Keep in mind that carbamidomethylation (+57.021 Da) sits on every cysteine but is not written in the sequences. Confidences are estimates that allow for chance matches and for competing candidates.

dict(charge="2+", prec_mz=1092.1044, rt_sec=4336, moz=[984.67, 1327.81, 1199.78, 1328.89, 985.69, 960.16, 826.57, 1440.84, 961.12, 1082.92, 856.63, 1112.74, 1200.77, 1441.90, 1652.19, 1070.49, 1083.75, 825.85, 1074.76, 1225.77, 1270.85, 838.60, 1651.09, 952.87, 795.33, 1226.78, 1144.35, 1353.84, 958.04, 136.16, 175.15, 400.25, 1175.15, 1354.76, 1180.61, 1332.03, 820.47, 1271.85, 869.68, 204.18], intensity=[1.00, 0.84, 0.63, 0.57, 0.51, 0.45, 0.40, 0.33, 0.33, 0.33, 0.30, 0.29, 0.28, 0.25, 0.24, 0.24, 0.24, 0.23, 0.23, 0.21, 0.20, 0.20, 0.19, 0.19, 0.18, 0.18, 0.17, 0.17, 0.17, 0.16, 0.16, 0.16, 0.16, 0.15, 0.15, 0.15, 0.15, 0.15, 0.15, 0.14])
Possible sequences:
1. ALSSSSPILGASQPATATALIAR (confidence 90%)
PTMs: none | Molecular formula: C94H163N27O32 | Monoisotopic mass: 2182.1957 Da | Mass error: -0.7 ppm | Bonds covered: 7 of 22 | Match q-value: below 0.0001 | Protein match: Arogenate dehydratase/prephenate dehydratase 6, chloroplastic (ADT6, Q9SGD6) | Protein's organism: Arabidopsis thaliana | Measured neutral mass: 2182.194 Da
Fragment matches: y1 = 175.15; y11 = 1112.74; y12 = 1199.78; y13 = 1270.85; y14 = 1327.81; y15 = 1440.84; y17 = 1651.09; b9 = 856.63; b9-H2O = 838.60; y9-H2O or y18++ = 869.68; y10 or b11 = 984.67; p-H2O++ = 1082.92; y12 isotope = 1200.77; y13 isotope = 1271.85; y14 isotope = 1328.89; y15 isotope = 1441.90; y17 isotope = 1652.19

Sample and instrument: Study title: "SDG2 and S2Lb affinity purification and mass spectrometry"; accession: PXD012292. Sample source (organism): Arabidopsis thaliana. The protease here was trypsin. What were the spectra measured on? Orbitrap Fusion. Fragments were measured at unit resolution, so match them within 0.5 m/z.